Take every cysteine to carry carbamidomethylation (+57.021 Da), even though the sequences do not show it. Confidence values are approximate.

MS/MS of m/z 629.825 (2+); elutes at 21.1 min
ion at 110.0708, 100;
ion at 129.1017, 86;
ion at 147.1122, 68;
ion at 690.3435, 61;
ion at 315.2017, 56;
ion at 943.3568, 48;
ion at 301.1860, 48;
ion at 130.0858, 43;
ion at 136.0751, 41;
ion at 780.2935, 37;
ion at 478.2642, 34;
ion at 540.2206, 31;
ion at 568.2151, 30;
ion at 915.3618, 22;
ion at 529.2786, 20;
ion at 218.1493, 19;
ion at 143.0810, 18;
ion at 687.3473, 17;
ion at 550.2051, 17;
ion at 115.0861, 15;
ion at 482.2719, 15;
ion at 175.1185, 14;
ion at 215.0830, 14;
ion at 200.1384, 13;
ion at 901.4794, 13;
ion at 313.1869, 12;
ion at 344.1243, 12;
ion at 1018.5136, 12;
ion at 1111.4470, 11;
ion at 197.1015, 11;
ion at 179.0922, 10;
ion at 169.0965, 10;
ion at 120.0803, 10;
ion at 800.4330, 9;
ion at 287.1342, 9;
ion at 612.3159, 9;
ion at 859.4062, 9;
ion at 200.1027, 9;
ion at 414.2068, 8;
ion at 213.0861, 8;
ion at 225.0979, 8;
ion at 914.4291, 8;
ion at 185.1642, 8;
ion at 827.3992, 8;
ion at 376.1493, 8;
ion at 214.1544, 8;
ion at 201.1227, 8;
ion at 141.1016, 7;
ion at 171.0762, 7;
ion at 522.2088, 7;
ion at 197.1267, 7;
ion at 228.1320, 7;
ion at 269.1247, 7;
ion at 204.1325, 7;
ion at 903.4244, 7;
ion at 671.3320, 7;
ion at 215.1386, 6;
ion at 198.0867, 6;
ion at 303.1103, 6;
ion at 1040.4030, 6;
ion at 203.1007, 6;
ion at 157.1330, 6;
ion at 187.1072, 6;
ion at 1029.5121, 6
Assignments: 129.10 = y(1)-H2O+; 147.11 = y(1)+; 301.19 = y(3)+; 130.09 = y(1)-NH3+; 529.28 = y(5)+; 143.08 = b(2)+; 687.35 = y(7)+; 115.09 = a(2)+; 901.48 = y(9)+; 800.43 = y(8)+; 287.13 = b(4)+; 200.10 = b(3)+; 269.12 = b(4)-H2O+; 204.13 = y(2)+; 187.11 = y(2)-NH3+
Peptide call: AAGSATISAPMPGK
How sure: 0.99
PTMs: none; Theoretical neutral mass: 1257.6387 Da; Explained intensity: 31%; Backbone bonds with an ion: 10 of 13; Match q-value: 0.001; Neutral mass: 1257.635 Da

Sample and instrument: Digestion: trypsin. Which instrument and fragmentation? Orbitrap Exploris 480 and HCD.